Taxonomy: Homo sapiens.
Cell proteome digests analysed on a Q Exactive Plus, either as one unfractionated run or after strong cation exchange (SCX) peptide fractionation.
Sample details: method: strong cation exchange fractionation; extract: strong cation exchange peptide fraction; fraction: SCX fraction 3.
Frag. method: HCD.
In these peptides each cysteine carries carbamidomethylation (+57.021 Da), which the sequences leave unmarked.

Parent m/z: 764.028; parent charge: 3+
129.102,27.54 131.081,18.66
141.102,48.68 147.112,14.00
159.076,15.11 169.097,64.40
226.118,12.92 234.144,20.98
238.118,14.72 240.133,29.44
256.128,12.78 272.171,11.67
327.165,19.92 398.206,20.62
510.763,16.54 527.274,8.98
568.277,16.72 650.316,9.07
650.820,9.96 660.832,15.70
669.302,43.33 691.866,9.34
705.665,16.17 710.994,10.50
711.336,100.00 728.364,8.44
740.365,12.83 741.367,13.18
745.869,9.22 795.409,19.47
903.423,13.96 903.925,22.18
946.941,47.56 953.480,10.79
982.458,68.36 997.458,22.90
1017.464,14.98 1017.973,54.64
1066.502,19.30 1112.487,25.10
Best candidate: ASPAASSRPQPQN(deam)GSSGMGSTVSK 90%
Mods: deamidation on N13 | Elemental formula: C91H152N30O37S | Cleavages seen: 11 of 23 | Protein's organism: Homo sapiens
Peaks accounted for:
129.102,27.54 [y1-H2O] 131.081,18.66 [a2]
141.102,48.68 [int. PA-CO] 147.112,14.00 [y1]
159.076,15.11 [b2] 169.097,64.40 [int. PA]
226.118,12.92 [int. PQ] 234.144,20.98 [y2]
238.118,14.72 [b3-H2O] 240.133,29.44 [int. PAA]
256.128,12.78 [b3] 272.171,11.67 [?]
327.165,19.92 [b4] 398.206,20.62 [b5]
510.763,16.54 [?] 527.274,8.98 [?]
568.277,16.72 [?] 650.316,9.07 [?]
650.820,9.96 [?] 660.832,15.70 [?]
669.302,43.33 [y14++] 691.866,9.34 [?]
705.665,16.17 [?] 710.994,10.50 [?]
711.336,100.00 [b8-NH3] 728.364,8.44 [b8]
740.365,12.83 [?] 741.367,13.18 [?]
745.869,9.22 [?] 795.409,19.47 [?]
903.423,13.96 [y18++] 903.925,22.18 [y18++ isotope]
946.941,47.56 [y19++] 953.480,10.79 [b10]
982.458,68.36 [y20++] 997.458,22.90 [y11]
1017.464,14.98 [?] 1017.973,54.64 [y21++]
1066.502,19.30 [y22++] 1112.487,25.10 [y12]